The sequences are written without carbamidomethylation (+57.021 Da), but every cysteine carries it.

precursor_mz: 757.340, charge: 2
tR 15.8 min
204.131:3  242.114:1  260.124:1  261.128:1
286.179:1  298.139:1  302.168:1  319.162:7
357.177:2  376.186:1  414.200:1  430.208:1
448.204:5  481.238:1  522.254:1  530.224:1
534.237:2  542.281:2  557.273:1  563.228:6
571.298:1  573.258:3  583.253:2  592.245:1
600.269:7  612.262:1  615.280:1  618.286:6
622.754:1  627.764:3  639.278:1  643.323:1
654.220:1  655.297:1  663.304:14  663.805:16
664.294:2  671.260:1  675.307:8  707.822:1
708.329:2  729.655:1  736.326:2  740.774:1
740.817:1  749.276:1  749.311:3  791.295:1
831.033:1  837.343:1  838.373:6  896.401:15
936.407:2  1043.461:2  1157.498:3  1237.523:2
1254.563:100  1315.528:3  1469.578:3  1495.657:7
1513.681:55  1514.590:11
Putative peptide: TSAPNFGYLDEN[Deamidated]GK, firm, 98%
Formula: C66H96N16O25
Theoretical neutral mass: 1512.6733 Da
Explained intensity: 77%
Backbone bonds with an ion: 11 of 13
Source protein: TonB-dependent receptor (Amuc_0336, B2UMW9)
Measured neutral mass: 1512.665 Da
Order not fixed by the main ion series: T1-S2, G13-K14
Peak labels:
  204.131 y2
  242.114 b3-H2O
  260.124 b3
  319.162 y3
  357.177 b4
  430.208 internal APNF
  448.204 y4
  563.228 y5
  600.269 b6-H2O
  618.286 b6
  663.304 y12++
  663.805 y12++ iso1
  675.307 b7
  838.373 b8
  896.401 y8
  1043.461 y9
  1157.498 y10
  1237.523 y11-NH3
  1254.563 y11
  1513.681 precursor

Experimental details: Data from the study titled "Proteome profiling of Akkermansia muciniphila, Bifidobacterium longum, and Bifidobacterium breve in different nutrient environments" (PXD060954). Taxonomy: Akkermansia muciniphila ATCC BAA-835. Conditions of this sample: strain: ATCC BAA-835; treatment: monoculture; medium: BHI base medium; material: cell pellet; time: 24 h. Proteins were proteolysed with trypsin. What were the spectra measured on? timsTOF Pro.